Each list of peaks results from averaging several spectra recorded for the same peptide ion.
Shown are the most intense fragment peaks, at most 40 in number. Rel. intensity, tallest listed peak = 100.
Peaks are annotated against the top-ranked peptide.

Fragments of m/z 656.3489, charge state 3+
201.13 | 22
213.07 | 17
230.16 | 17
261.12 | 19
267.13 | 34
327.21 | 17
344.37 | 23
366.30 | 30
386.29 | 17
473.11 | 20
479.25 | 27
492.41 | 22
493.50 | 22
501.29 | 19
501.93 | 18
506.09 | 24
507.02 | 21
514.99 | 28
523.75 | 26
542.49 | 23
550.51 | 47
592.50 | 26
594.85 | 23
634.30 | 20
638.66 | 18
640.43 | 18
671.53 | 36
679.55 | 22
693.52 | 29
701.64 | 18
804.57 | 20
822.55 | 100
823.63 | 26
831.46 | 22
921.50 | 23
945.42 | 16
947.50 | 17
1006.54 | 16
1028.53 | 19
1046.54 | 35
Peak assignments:
| m/z | ion |
|---|---|
| 213.07 | b2-NH3 |
| 230.16 | b2 |
| 261.12 | y2 |
| 386.29 | b3 |
| 514.99 | b9-H2O^2+ |
| 523.75 | b9^2+ |
| 592.50 | y5 |
| 671.53 | b6 |
| 679.55 | b12-H2O^2+ |
| 693.52 | y6 |
| 804.57 | b14^2+ or y7-H2O |
| 822.55 | y7 |
| 823.63 | y7 M+1 |
| 831.46 | b7 |
| 921.50 | y8 |
| 945.42 | b8 |
| 1028.53 | b9-H2O |
| 1046.54 | b9 |
Ranking:
1. TQRPSTC[Carbamidomethyl]NTVETL[Label:13C(6)]LVNK	0.99
Modifications: carbamidomethylation on C7 and a heavy SILAC label on L13
Monoisotopic mass: 1966.0249 Da
Backbone bonds with an ion: 10 of 16
From protein: Gamma-glutamyl phosphate reductase (proA, P07004)
Residues: 247-263
Species: Escherichia coli
Order taken from the database: T1-Q2, P4-T6, L13-V15, N16-K17

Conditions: The specimen is from Escherichia coli. Fragmentation = HCD. Fragment tolerance: 0.5 m/z.